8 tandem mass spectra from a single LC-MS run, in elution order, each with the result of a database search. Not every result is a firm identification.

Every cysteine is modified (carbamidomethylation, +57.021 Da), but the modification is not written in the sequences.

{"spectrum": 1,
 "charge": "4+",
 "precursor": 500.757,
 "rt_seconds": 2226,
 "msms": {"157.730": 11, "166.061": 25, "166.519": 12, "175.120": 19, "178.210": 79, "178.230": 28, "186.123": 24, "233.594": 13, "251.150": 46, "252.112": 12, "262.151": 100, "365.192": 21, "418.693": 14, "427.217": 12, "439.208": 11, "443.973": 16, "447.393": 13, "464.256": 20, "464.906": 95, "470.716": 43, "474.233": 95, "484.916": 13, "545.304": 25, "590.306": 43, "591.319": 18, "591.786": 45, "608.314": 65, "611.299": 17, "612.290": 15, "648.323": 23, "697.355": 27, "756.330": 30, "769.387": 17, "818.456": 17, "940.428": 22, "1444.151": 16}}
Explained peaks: 175.12 [y1] | 251.15 [b2] | 252.11 [HN internal] | 262.15 [y2] | 365.19 [b3] | 418.69 [y7-NH3++] | 464.26 [b4] | 464.91 [y11+++] | 470.72 [y8++] | 474.23 [y4] | 590.31 [b6-H2O] | 591.79 [y9++] | 608.31 [b6] | 611.30 [y5] | 648.32 [y10++] | 818.46 [b8] | 940.43 [y8]
Call: IHNVGSPLK[GG]SQNHPDSR, probability 99%
Formula: C83H134N30O28

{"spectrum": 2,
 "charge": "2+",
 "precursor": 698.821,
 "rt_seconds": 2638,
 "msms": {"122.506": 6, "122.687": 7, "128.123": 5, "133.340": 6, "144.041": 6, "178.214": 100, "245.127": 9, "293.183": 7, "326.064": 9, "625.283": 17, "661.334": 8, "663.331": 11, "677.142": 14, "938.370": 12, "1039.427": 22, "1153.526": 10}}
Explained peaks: 245.13 [b2] | 625.28 [y10++] | 938.37 [y7] | 1039.43 [y8]
Call: FPLTCDGCGK[GG]K, probability 90% / FPLTCDGCGKK[GG], probability 5%
Formula: C58H93N17O19S2

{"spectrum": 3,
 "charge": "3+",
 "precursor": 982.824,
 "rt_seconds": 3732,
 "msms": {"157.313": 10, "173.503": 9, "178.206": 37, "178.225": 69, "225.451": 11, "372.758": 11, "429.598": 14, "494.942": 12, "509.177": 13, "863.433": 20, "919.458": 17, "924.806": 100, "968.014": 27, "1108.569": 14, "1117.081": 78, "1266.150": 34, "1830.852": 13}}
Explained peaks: 924.81 [y24+++] | 968.01 [y15++] | 1108.57 [y18-NH3++] | 1117.08 [y18++] | 1266.15 [y21++]
Call: SSPSGPSNPSNPSVEEK[GG]LEHLEKQVR, probability 40% / SSPSGPSNPSNPSVEEKLEHLEK[GG]QVR, probability 20%

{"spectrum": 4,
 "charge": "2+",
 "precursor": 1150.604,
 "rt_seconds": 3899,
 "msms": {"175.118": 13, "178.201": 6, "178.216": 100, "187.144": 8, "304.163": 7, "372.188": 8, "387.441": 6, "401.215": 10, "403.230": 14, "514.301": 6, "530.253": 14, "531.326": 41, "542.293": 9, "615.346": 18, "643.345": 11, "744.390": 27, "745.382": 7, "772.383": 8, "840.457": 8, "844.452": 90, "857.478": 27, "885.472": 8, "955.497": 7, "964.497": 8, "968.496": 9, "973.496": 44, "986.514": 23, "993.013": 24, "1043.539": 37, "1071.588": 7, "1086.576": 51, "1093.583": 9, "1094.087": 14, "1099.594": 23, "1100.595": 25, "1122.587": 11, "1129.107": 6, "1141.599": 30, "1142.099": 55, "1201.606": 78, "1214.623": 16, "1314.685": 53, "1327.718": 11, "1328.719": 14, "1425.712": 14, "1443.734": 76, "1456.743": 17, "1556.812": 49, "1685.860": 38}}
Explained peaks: 175.12 [y1] | 187.14 [a2] | 304.16 [y2] | 372.19 [K[GG]E internal] | 401.22 [TGK[GG] internal] | 403.23 [y3] | 514.30 [y4-NH3] | 530.25 [TGK[GG]E internal] | 531.33 [y4] | 542.29 [GK[GG]EI internal] | 615.35 [b5] | 744.39 [b6] | 840.46 [b7-NH3] | 844.45 [y7] | 857.48 [b7] | 955.50 [y8-H2O] | 964.50 [y15++] | 968.50 [b8-H2O] | 973.50 [y8] | 986.51 [b8] | 993.01 [y16++] | 1043.54 [y17++] | 1086.58 [y9] | 1099.59 [b9] | 1100.60 [b9 13C] | 1141.60 [parent-H2O++] | 1142.10 [parent-NH3++] | 1201.61 [y10] | 1214.62 [b10] | 1314.69 [y11] | 1327.72 [b11] | 1328.72 [b11 13C] | 1425.71 [y12-H2O] | 1443.73 [y12] | 1456.74 [b12] | 1556.81 [y13] | 1685.86 [y14]
Call: TLTGK[GG]EIEIDIEPTDKVER, probability 99%
Formula: C98H166N26O37

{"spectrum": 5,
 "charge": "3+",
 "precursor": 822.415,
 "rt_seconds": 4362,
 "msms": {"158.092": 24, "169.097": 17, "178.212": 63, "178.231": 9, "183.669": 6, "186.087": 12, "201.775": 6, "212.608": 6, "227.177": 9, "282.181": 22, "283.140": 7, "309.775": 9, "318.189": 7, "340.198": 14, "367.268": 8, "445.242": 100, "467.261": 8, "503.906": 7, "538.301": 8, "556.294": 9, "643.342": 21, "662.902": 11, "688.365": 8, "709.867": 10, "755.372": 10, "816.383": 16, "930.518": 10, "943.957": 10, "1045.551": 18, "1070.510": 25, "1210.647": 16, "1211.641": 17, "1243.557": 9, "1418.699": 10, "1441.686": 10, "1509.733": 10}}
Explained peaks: 158.09 [a2] | 186.09 [b2] | 282.18 [PAL internal] | 283.14 [b3] | 445.24 [y3] | 467.26 [b5] | 538.30 [PTPK[GG] internal] | 643.34 [y5] | 1070.51 [y9]
Call: NAPALISEYSLHVPSDQPTPK[GG]S, probability 90%
Formula: C108H169N29O37

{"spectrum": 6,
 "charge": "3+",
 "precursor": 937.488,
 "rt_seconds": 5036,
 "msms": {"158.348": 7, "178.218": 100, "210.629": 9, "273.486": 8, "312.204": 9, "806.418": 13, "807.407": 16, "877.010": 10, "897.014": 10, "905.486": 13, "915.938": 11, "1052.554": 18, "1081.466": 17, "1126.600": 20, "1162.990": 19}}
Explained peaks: 806.42 [y7] | 905.49 [y8] | 1052.55 [y9]
Call: KQK[GG]VEGTEPTTAFNLFVGNLNFNK, probability 35% / K[GG]QKVEGTEPTTAFNLFVGNLNFNK, probability 25%

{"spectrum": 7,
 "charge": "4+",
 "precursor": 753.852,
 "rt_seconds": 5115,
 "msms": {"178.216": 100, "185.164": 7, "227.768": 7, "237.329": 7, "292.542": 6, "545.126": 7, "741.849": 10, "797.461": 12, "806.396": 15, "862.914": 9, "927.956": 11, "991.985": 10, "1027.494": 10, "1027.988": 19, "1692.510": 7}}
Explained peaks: 806.40 [y12++] | 991.99 [y15++] | 1027.49 [y16++] | 1027.99 [y16++ 13C]
Call: DALECLEQAEEIIQQEHSDK[GG]EEVR, probability 60%

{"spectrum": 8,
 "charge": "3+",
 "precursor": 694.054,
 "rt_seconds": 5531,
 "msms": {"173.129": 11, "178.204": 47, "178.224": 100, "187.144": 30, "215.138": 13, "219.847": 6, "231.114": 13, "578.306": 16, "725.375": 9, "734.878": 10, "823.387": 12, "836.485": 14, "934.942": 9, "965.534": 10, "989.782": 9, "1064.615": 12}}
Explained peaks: 187.14 [y3++] | 215.14 [b2] | 836.49 [y8] | 965.53 [y9] | 1064.62 [y10]
Call: TLGAGAFGK[GG]VVEATAYGLIK, probability 90%
Formula: C95H154N24O28

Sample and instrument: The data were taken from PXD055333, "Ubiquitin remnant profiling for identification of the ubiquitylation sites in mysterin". Species of origin: Homo sapiens. The sample: strain: HEK293T; material: cells; genotype: mysterin RZ finger mutant (H4509A) overexpression; extract: K-ε-GG ubiquitin remnant peptide enrichment. The sample was digested using trypsin. Fragmentation was carried out by HCD, with Orbitrap Fusion Lumos as the instrument.